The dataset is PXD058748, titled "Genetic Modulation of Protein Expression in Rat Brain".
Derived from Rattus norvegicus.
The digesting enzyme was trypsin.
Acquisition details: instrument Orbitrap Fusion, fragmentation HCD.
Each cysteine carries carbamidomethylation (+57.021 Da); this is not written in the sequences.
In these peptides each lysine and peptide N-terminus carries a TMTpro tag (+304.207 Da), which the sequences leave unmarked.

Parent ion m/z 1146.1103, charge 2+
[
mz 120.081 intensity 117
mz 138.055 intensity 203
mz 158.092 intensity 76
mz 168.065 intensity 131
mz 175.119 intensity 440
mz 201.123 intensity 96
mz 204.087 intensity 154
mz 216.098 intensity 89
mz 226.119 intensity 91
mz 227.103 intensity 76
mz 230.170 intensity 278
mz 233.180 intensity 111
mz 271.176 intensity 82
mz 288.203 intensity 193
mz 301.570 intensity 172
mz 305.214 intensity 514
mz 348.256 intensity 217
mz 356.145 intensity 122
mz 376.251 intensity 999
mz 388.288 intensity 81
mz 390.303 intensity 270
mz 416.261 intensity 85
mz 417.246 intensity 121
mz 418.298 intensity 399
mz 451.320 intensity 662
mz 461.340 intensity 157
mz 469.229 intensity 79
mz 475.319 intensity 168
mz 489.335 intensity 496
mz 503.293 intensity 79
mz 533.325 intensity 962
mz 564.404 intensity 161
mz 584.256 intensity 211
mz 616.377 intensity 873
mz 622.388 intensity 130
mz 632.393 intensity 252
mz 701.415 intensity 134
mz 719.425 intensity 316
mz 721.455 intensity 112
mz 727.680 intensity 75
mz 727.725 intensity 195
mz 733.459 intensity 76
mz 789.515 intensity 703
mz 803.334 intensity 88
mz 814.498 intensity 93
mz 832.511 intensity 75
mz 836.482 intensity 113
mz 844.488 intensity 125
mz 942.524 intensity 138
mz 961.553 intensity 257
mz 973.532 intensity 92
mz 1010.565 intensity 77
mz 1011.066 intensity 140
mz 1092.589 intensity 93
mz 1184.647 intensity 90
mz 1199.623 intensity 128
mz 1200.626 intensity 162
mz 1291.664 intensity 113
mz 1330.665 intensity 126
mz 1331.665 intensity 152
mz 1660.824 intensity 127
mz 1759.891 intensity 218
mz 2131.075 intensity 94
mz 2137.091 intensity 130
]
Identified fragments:
175.119  y1
288.203  y2
416.261  y3
503.293  y4
616.377  y5
844.488  y7
973.532  y8
1199.623  y10
1330.665  y11
418.298  b1
533.325  b2
632.393  b3
719.425  b4
832.511  b5
961.553  b6
1092.589  b7
158.092  y1-NH3
271.176  y2-NH3
701.415  b4-H2O
814.498  b5-H2O
390.303  a1
356.145  internal PEE
469.229  internal PEEL
584.256  internal PEELD
305.214  tag ion
1200.626  y10 isotope
1331.665  y11 isotope
Peptide call: LDVSIEMPEELDISQLR
Conf.: confident, 99%
Modifications: only the fixed ones | Molecular formula: C93[13C]7H168N22[15N]2O34S | Monoisotopic mass: 2290.2051 Da | Error: +0.4 ppm | Cleavages seen: 14 of 16 | Source protein: Ubiquitin carboxyl-terminal hydrolase (Usp5, A6ILL7) | Residues: 587-603 | Neutral mass: 2290.206 Da | Order taken from the database: P8-E9, L11-D12